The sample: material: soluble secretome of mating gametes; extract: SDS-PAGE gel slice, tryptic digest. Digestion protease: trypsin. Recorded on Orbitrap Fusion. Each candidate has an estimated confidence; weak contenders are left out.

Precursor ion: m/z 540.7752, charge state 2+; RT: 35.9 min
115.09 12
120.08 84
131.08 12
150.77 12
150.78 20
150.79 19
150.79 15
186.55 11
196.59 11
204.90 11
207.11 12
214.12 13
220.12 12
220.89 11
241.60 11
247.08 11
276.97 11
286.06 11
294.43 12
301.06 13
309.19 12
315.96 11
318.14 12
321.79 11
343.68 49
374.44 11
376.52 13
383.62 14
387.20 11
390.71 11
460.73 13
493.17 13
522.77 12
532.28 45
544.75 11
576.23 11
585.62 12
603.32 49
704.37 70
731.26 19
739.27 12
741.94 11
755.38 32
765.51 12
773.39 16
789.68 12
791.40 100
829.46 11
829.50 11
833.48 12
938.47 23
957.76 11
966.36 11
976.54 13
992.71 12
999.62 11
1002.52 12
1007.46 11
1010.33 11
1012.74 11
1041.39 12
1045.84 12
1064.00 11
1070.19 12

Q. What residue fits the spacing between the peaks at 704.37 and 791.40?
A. The two peaks differ by 87.03; this matches serine (S), residue mass 87.03.

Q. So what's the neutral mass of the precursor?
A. Subtract 1.00728 from the m/z and multiply the result by 2: 1079.536 Da.

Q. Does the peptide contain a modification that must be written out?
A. No, none.

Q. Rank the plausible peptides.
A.
  AAFSTASGNVR [99%]

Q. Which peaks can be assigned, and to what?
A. 115.09 a2 | 120.08 Imm-F | 214.12 int(NV) | 343.68 y7-H2O++ | 387.20 y8-H2O++ | 460.73 y9-H2O++ | 532.28 y5 | 603.32 y6 | 704.37 y7 | 773.39 y8-H2O | 791.40 y8 | 938.47 y9